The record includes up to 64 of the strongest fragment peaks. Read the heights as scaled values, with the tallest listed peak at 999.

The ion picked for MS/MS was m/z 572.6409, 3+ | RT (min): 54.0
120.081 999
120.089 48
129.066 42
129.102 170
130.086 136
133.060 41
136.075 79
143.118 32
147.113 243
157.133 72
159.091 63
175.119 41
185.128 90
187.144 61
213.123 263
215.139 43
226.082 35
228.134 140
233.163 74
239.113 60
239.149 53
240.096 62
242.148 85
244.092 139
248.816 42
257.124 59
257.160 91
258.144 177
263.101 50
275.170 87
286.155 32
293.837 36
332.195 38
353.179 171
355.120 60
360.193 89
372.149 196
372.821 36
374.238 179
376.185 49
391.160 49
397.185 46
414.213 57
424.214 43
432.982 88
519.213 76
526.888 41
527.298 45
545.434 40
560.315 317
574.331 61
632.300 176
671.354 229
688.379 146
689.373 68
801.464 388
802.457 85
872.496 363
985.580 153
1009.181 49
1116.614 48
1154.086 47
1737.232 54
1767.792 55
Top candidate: (+42.01)-GLFDQQLALQWVQK
Estimated probability: 99%
Close rivals: none in contention
Molecular formula: C80H122N20O22
Theoretical neutral mass: 1714.9043 Da
Precursor mass error: -2.0 ppm
Explained intensity: 71%
Bonds covered: 10 of 13
From protein: Cholinesterase (BCHE, P06276)
Residues: 195-208
Taxon: Homo sapiens
Neutral mass: 1714.901 Da
Order taken from the database: G1-L2, D4-Q6
Annotation:
120.081 999 Imm-F
120.089 48 ?
129.066 42 ?
129.102 170 y1-18
130.086 136 y1-17
133.060 41 ?
136.075 79 ?
143.118 32 ?
147.113 243 y1
157.133 72 ?
159.091 63 Imm-W
175.119 41 ?
185.128 90 a2
187.144 61 ?
213.123 263 b2
215.139 43 ?
226.082 35 ?
228.134 140 internal VQ
233.163 74 ?
239.113 60 ?
239.149 53 ?
240.096 62 ?
242.148 85 internal QL
244.092 139 internal DQ
248.816 42 ?
257.124 59 internal QQ
257.160 91 y2-18
258.144 177 y2-17
263.101 50 internal FD
275.170 87 y2
286.155 32 internal WV
293.837 36 ?
332.195 38 a3
353.179 171 ?
355.120 60 ?
360.193 89 b3
372.149 196 internal DQQ
372.821 36 ?
374.238 179 y3
376.185 49 internal LFD
391.160 49 internal FDQ
397.185 46 ?
414.213 57 internal QWV
424.214 43 ?
432.982 88 ?
519.213 76 ?
526.888 41 ?
527.298 45 internal LQWV
545.434 40 ?
560.315 317 y4
574.331 61 ?
632.300 176 ?
671.354 229 y5-17
688.379 146 y5
689.373 68 ?
801.464 388 y6
802.457 85 ?
872.496 363 y7
985.580 153 y8
1009.181 49 ?
1116.614 48 ?
1154.086 47 ?
1737.232 54 ?
1767.792 55 ?

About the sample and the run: Biological source: Homo sapiens. Fragmentation method: HCD.